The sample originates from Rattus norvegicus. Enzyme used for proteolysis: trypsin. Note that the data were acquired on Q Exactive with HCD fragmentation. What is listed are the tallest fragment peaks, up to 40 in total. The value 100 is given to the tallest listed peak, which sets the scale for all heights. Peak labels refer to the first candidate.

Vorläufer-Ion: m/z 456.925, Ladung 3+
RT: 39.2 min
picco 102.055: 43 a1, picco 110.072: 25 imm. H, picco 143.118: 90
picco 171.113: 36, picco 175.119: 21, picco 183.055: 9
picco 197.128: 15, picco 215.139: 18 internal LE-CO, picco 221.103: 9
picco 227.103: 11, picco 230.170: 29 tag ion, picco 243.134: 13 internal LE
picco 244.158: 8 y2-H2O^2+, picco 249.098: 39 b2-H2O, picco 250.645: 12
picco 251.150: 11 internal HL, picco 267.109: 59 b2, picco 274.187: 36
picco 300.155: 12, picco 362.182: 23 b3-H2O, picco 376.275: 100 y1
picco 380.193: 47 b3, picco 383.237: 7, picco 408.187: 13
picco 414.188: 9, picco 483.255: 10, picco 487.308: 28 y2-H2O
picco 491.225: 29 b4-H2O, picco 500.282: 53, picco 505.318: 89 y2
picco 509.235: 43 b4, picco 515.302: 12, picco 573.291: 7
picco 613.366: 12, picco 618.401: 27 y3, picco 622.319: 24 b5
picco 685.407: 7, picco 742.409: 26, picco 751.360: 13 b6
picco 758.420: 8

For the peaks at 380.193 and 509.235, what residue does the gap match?
The separation is 129.042, consistent with glutamate (E) at residue mass 129.043.

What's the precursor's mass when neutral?
1367.753 Da, i.e. (m/z − 1.00728) × 3.

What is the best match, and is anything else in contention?
EHLEIELEK[TMT6plex]
Match probability: 99%

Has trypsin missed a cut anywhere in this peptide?
There are none.

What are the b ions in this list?
b2, b3, b4, b5 and b6.

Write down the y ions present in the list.
y1, y2 and y3.

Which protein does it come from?
Kinectin 1 (Ktn1, A0A8I6A4W2), residues 1181 to 1189.